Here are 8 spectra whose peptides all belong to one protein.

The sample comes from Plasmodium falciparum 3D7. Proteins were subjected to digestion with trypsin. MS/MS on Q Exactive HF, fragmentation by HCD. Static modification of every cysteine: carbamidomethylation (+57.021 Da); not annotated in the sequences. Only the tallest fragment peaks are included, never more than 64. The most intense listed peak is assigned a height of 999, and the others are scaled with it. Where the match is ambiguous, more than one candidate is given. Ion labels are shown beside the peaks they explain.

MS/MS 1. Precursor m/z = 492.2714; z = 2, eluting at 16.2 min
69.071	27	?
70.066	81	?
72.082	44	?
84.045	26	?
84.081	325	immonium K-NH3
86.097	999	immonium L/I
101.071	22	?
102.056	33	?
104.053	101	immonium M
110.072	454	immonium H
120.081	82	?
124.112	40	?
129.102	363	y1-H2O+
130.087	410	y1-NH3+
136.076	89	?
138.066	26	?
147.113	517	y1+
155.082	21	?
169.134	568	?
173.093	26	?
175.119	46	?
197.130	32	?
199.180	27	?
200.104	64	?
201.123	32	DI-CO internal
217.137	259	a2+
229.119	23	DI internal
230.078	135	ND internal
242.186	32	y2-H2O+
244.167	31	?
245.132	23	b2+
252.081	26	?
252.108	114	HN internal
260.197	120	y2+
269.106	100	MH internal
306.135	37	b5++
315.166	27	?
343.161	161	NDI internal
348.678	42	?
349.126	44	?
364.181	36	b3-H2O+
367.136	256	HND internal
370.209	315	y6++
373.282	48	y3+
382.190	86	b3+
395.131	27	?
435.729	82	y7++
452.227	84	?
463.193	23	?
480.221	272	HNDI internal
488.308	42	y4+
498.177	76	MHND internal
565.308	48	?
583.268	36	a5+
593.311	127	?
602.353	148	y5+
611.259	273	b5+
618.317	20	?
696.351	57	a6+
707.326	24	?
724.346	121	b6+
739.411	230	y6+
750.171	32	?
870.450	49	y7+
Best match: LMHNDIIK
Probability correct: 0.99

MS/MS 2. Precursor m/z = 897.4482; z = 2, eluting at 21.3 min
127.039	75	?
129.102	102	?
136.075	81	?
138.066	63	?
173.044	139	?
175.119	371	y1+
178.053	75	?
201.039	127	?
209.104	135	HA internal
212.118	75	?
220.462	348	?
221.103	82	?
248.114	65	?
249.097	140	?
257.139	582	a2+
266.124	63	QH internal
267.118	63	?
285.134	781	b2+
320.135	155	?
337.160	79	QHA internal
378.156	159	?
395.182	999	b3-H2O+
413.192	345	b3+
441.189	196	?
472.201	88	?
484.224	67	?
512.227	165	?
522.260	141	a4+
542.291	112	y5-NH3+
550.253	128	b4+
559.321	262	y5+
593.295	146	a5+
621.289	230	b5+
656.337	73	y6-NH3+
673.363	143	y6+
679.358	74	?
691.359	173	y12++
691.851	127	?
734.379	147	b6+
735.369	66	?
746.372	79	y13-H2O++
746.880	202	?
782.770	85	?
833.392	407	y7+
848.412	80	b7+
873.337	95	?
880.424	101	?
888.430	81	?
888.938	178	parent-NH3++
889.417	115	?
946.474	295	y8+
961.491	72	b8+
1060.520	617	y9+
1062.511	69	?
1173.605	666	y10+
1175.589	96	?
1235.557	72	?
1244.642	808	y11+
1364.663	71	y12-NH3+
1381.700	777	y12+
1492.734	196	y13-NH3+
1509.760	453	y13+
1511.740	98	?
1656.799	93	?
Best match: HFQHALNICNPSSLR
Probability correct: 0.99

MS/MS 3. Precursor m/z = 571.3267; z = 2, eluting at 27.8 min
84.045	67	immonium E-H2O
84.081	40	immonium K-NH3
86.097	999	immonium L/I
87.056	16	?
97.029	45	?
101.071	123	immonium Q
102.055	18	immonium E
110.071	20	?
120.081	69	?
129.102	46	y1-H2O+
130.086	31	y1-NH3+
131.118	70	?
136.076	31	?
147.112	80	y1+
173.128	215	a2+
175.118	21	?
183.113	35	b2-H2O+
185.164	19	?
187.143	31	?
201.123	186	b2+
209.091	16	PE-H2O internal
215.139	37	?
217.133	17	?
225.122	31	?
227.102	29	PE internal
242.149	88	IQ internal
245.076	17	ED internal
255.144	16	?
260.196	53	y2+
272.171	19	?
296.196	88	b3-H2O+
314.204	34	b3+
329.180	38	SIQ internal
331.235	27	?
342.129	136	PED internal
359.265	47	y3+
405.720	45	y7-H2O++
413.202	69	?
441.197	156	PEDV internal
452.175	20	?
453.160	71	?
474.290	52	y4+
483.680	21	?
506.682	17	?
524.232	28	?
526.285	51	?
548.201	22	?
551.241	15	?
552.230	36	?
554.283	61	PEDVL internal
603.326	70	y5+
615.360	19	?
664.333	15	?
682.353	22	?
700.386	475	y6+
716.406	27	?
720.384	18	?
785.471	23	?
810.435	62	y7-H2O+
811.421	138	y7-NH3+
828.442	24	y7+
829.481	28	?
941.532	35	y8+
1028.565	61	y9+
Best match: ISIQPEDVLK
Probability correct: 0.99

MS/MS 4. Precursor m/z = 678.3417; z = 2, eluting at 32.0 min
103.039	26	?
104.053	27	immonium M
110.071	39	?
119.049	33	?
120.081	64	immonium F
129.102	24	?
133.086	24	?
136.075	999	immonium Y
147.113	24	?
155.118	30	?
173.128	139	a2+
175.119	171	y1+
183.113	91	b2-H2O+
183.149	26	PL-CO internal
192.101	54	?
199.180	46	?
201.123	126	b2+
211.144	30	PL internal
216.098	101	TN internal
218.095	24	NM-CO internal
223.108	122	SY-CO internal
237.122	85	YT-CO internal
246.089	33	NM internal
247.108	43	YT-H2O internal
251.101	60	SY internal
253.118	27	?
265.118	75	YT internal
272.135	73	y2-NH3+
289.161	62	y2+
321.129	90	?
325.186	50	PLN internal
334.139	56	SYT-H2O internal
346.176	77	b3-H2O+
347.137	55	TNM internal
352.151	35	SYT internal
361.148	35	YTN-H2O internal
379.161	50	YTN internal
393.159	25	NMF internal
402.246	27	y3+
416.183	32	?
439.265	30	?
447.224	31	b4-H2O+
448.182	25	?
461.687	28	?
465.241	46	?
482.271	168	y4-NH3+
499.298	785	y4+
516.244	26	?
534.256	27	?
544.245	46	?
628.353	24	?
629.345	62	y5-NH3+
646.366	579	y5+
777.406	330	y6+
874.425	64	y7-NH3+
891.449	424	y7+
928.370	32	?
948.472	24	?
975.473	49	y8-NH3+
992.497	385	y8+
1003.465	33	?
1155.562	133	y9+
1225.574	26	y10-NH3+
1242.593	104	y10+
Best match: LSYTNMFPLNR
Probability correct: 0.99

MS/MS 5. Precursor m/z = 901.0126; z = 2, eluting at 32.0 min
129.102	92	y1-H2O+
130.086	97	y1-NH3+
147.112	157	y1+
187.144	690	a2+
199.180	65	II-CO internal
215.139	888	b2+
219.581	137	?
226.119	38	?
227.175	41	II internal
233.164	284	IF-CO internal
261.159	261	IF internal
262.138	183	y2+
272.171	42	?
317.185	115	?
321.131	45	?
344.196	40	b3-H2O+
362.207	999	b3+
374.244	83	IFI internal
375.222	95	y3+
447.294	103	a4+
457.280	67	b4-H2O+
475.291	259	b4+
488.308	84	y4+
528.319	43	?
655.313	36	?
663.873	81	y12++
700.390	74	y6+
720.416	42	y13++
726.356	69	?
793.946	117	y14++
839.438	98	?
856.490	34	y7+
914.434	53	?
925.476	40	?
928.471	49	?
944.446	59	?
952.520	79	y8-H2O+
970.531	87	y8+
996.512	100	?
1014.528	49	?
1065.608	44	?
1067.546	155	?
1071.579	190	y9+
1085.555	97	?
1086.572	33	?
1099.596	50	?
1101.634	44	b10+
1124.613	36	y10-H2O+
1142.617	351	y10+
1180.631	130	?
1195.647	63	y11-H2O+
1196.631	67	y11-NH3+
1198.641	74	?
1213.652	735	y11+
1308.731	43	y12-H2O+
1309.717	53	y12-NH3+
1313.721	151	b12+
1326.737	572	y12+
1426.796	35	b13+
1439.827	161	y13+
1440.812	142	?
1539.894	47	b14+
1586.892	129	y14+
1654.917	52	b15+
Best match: TIFIIAATNRPDILDK
Probability correct: 0.99

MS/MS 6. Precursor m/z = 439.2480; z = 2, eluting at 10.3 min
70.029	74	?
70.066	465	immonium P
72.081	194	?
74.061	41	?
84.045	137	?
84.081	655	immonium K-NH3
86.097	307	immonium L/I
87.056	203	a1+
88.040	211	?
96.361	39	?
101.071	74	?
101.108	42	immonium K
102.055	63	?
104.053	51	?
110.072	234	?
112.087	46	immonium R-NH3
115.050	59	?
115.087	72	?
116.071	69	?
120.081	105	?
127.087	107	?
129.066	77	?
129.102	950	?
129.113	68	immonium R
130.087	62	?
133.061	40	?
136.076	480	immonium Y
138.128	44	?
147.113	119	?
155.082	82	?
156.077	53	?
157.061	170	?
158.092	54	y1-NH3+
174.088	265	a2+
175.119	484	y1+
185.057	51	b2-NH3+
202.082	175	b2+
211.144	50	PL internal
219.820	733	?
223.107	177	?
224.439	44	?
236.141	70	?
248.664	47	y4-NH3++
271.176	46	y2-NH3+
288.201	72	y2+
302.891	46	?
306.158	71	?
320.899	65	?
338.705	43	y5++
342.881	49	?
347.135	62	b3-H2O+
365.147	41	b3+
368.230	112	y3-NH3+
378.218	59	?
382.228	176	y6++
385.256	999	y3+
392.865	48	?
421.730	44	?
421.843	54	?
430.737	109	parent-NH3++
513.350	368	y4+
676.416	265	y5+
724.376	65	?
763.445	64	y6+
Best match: NSYKPLR
Probability correct: 0.99

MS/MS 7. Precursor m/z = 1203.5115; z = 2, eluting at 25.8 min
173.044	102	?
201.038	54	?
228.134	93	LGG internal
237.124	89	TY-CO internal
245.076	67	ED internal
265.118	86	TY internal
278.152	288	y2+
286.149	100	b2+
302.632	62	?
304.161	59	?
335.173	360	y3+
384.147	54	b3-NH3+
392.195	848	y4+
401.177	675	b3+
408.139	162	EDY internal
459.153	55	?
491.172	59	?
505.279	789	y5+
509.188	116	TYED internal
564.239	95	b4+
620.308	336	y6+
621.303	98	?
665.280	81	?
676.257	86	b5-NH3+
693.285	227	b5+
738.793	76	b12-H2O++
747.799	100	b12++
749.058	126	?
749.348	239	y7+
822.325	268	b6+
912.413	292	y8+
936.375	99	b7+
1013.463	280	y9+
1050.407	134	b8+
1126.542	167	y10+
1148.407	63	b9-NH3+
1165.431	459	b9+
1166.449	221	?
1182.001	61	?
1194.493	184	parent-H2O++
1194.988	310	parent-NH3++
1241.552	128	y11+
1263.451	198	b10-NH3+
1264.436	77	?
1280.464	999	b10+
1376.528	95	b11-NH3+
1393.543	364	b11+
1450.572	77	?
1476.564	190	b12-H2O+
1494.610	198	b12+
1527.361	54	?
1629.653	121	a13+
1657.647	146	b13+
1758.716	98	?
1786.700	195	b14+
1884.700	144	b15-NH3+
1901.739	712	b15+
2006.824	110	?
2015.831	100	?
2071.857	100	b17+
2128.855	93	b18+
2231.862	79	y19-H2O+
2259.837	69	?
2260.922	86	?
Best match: REDYEENNDDITYEDLGGMK
Probability correct: 0.99

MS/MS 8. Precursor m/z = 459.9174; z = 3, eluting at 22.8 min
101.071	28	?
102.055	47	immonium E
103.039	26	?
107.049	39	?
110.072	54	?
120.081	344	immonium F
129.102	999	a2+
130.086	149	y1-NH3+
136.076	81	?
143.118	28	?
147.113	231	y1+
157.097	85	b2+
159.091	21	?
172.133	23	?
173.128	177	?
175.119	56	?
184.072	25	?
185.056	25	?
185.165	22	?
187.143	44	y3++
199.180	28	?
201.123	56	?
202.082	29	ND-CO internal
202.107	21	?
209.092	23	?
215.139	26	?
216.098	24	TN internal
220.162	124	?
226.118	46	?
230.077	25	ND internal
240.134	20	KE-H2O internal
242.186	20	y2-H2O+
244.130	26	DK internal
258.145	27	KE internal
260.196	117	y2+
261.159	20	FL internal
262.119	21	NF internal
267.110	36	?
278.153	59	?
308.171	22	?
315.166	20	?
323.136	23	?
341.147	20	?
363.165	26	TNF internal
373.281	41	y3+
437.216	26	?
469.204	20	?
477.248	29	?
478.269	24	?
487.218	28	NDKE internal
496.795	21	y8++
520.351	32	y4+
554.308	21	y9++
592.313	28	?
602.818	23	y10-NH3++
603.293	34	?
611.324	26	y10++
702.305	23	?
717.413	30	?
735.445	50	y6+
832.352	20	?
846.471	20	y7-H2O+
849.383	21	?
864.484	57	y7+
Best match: GVNDKETNFLLK
Probability correct: 0.99

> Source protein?
Putative cell division cycle ATPase (PF07_0047, P46468).

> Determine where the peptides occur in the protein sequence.
GVNDKETNFLLK (320-331), LMHNDIIK (411-418), NSYKPLR (459-465), REDYEENNDDITYEDLGGMK (514-533), LSYTNMFPLNR (801-811), HFQHALNICNPSSLR (908-922), TIFIIAATNRPDILDK (1071-1086), ISIQPEDVLK (1207-1216).

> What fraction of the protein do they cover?
99 out of 1229 residues (8%).